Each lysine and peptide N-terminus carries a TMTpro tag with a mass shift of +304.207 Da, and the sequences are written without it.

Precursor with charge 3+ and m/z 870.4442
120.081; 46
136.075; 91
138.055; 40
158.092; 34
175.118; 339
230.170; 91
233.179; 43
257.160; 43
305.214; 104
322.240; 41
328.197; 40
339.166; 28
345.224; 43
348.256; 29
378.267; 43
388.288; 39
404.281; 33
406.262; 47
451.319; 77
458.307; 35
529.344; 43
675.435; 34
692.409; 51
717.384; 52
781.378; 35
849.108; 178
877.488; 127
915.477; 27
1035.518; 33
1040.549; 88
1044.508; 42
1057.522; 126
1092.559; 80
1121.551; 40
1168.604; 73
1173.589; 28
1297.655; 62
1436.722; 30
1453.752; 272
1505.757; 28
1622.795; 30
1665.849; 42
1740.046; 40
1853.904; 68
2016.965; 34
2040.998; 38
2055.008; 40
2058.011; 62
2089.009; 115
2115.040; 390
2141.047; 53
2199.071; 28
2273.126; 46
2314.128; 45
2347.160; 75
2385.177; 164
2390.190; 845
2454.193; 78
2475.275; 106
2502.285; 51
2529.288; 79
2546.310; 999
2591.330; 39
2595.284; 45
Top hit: TM(ox)NNFLDREQYGQYALAVR
Estimated probability: 99%
Chemical formula: C108[13C]7H178N30[15N]2O35S
Monoisotopic mass: 2608.3029 Da
Precursor mass error: +3.0 ppm
Bonds covered: 12 of 18
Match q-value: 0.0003
Species: Homo sapiens
Neutral mass: 2608.311 Da
Matched peaks:
- y1+, 175.118
- y3+, 345.224
- y4+, 458.307
- y5+, 529.344
- y6+, 692.409
- y8+, 877.488
- y9+, 1040.549
- y10+, 1168.604
- y11+, 1297.655
- y12+, 1453.752
- b1+, 406.262
- b4+, 781.378
- y1-NH3+, 158.092
- y2-NH3+, 257.160
- y3-NH3+, 328.197
- y12-NH3+, 1436.722
- b4-CH4SO+, 717.384
- b7-CH4SO+, 1092.559
- b10-CH4SO+, 1505.757
- b13-CH4SO+, 1853.904
- b14-CH4SO+, 2016.965
- a1+, 378.267
- precursor-CH4SO+++, 849.108
- immonium F, 120.081
- immonium Y, 136.075
- tag ion, 305.214

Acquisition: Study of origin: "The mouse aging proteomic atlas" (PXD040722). The sample is from Mus musculus. Sample conditions: strain: C57BL/6J; genotype: wild type; mixed in run: ages 6, 15, 24 and 30 months. Protease: trypsin. Analysis was carried out on Orbitrap Fusion Lumos.